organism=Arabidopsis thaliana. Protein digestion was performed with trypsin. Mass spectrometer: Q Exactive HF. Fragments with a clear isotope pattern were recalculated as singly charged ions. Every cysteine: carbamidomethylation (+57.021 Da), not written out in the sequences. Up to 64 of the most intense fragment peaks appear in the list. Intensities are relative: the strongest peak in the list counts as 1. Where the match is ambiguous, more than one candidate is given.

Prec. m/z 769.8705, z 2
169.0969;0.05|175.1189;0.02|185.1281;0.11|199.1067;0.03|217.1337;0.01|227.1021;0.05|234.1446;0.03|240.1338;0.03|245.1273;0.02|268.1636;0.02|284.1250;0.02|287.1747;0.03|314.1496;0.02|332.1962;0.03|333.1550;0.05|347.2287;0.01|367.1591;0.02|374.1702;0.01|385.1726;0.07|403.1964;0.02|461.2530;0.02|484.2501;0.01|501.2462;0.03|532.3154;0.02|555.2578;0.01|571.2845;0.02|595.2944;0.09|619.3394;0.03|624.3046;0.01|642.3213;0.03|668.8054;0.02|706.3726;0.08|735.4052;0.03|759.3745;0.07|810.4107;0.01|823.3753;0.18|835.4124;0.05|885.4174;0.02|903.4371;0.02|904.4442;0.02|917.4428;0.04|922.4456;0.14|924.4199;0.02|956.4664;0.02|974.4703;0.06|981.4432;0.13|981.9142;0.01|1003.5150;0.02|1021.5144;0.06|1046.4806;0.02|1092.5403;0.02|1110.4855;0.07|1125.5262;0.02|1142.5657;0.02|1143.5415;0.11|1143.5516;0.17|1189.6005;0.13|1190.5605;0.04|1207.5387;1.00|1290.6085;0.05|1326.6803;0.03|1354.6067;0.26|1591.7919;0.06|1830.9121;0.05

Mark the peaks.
{"y1 +R": 175.1189, "y6": 823.3753, "y7 +T": 924.4199, "y8 +G": 981.4432, "y9 +E": 1110.4855, "y10 +P": 1207.5387, "y11 +F": 1354.6067, "b2 +AL": 185.1281, "b3 +F": 332.1962, "y6-CH4SO": 759.3745, "y8-CH4SO": 917.4428, "y10-CH4SO": 1143.5415, "y11-CH4SO": 1290.6085, "y11-H2O++": 668.8054, "internal-TP": 199.1067, "internal-FP-CO": 217.1337, "internal-PE": 227.1021, "internal-FP": 245.1273, "internal-PEG": 284.1250, "internal-FPE": 374.1702, "internal-PEGT": 385.1726}

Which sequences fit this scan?
ALFPEGTPM[+15.9949]EFQR
P(correct): 0.99

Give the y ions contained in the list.
y1, y6, y7, y8, y9, y10 and y11.